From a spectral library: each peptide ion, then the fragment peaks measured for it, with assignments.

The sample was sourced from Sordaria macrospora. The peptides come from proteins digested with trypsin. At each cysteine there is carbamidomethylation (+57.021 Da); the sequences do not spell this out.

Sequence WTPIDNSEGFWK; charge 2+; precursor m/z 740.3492
120.0807  6% immonium F, 129.1020  6% y1-H2O,
130.0651  35%, 130.0861  6% y1-NH3,
132.0809  5%, 136.0755  8%,
144.0802  4%, 147.1128  10% y1,
159.0914  30% immonium W, 170.0599  4%,
170.0964  15%, 171.1122  4%,
183.1490  59% int. PI-CO, 187.0863  7%,
188.1070  2%, 197.1075  3%,
211.1440  17% int. PI, 216.1131  13%,
227.0814  2%, 242.1285  18%,
243.1131  7%, 260.1388  21% a2,
267.1157  17%, 270.1222  3% b2-H2O,
271.1081  26%, 288.1350  18% b2,
295.1107  5%, 301.7906  4%,
326.1705  13% int. PID, 333.1927  17% y2,
397.1661  3%, 428.2848  3%,
429.2282  19%, 440.2099  5% int. PIDN,
480.2625  4% y3, 527.2501  2%,
537.2828  20% y4, 596.7855  39% y10 2+,
647.3079  3% y11 2+, 656.2886  2% int. PIDNSE,
666.3204  8% y5, 722.4244  3%,
723.4170  3%, 753.3551  12% y6,
832.3818  3%, 836.3076  2%,
843.3461  6%, 851.4504  3%,
852.4680  2%, 860.3698  3%,
867.3955  24% y7, 964.4185  2% y8-H2O,
965.4036  6% y8-NH3, 982.4230  100% y8,
1018.4784  5%, 1046.4714  4%,
1071.5408  5%, 1072.5603  14%,
1078.4829  3% y9-NH3, 1095.5072  37% y9,
1105.4731  2%, 1185.6311  10%,
1192.5610  98% y10, 1293.5936  3% y11
Confidence: near certain

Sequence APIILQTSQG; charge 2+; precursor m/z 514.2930
71.0847  7%, 74.0605  24% immonium T,
76.0399  9% y1, 84.0448  80% immonium Q-NH3,
85.1014  8%, 101.0713  98% immonium Q,
105.0658  11%, 111.0441  8%,
120.0810  7%, 129.0544  11%,
129.0658  13%, 136.0754  16%,
141.1019  33% a2, 143.1545  10%,
153.0659  8%, 169.0969  55% b2,
171.0759  11%, 171.1857  100%,
183.1487  24%, 186.0872  66% y2-H2O,
187.0709  87% y2-NH3, 189.0865  13%,
196.0962  16%, 197.1581  9%,
198.0874  12%, 199.1801  13%,
204.0976  56% y2, 211.1436  35%,
212.1019  11%, 216.0983  28%,
227.0646  13%, 227.1745  14%,
230.1135  8%, 242.1502  20%,
256.0921  13%, 274.1026  45% y3-NH3,
282.1810  69% b3, 291.1288  15% y3,
299.1349  11%, 301.8248  16%,
324.2271  41% int. PII, 325.1866  8% int. LQT-H2O,
343.1952  5% int. LQT, 351.2012  6%,
355.2332  14% int. ILQ, 360.2261  6%,
367.2696  36% a4, 392.1766  9% y4,
394.7350  10%, 395.2646  82% b4,
403.7415  5%, 409.3184  6%,
437.3095  16% int. PIIL, 452.2465  6%,
464.2830  12%, 480.3537  25% a5,
508.3500  63% b5, 525.3749  14%,
565.3643  14%, 636.4066  47% b6,
719.4398  19% b7-H2O, 737.4529  10% b7,
788.4619  5%, 806.4612  7%
Confidence: near certain